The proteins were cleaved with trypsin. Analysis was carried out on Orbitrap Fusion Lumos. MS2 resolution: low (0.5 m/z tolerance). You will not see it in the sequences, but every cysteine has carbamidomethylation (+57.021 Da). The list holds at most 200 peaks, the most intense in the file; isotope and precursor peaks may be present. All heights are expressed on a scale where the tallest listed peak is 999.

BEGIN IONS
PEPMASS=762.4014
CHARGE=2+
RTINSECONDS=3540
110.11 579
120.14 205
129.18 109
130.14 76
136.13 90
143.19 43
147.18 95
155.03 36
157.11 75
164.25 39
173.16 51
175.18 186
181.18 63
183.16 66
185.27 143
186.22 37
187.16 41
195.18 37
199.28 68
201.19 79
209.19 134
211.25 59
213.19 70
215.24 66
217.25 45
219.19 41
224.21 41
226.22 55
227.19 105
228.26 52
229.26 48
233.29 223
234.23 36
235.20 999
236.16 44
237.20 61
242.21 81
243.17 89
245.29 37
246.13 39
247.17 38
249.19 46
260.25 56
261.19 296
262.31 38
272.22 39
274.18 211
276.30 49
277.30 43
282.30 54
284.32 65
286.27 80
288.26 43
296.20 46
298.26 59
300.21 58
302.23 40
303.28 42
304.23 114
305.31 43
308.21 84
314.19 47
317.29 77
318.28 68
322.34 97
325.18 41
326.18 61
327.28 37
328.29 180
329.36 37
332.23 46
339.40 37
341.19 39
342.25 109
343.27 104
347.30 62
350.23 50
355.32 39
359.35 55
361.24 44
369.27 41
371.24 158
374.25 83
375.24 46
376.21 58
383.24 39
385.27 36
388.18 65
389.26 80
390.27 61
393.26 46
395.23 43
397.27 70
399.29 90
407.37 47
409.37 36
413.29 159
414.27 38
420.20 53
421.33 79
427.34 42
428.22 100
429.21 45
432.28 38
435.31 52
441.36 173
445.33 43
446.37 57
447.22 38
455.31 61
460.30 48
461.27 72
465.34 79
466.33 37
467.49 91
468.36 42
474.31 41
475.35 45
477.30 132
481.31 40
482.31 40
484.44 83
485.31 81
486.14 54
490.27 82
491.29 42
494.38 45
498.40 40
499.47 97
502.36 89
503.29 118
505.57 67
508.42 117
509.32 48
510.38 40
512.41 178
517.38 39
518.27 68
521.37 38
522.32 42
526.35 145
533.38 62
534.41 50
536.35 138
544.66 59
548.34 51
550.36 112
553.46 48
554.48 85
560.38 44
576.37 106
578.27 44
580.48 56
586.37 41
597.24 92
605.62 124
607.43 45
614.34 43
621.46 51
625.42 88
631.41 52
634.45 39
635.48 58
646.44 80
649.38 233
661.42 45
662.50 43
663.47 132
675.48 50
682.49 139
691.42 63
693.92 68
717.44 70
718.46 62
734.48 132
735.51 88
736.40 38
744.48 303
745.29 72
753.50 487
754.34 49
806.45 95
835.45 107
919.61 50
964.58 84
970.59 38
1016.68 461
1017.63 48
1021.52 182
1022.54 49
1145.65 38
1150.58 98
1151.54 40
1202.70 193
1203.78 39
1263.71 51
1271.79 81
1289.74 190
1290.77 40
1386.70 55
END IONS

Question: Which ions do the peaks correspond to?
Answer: 120.14 imm. F | 175.18 y1 | 217.25 b2-18 | 235.20 b2 | 304.23 b3-18 or y2-18 | 322.34 y2 or b3 | 361.24 b4-18 | 393.26 y3 | 490.27 b5-18 | 502.36 b10^2 | 503.29 y4-18 | 508.42 b5 | 509.32 b5+i | 521.37 y4 | 634.45 y5 | 717.44 y6-18 | 735.51 y6 | 736.40 y6+i | 753.50 parent-18^2 | 806.45 y7 | 919.61 y8 | 1016.68 y9 | 1017.63 y9+i | 1145.65 y10 | 1202.70 y11 or b12 | 1289.74 y12 | 1290.77 y12+i

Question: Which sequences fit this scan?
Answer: HPSGEPLATLQAFR
Match confidence: 99%
Next best: nothing close

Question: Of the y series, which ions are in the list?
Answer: y1, y3, y4, y5, y6, y7, y8, y9, y10 and y12.

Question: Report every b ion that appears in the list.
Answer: b2, b5 and b10.

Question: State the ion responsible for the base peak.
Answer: Identity of m/z 235.20: b2 - the first 2 residues (HP), charge 1+.

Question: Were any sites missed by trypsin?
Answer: No missed cleavages.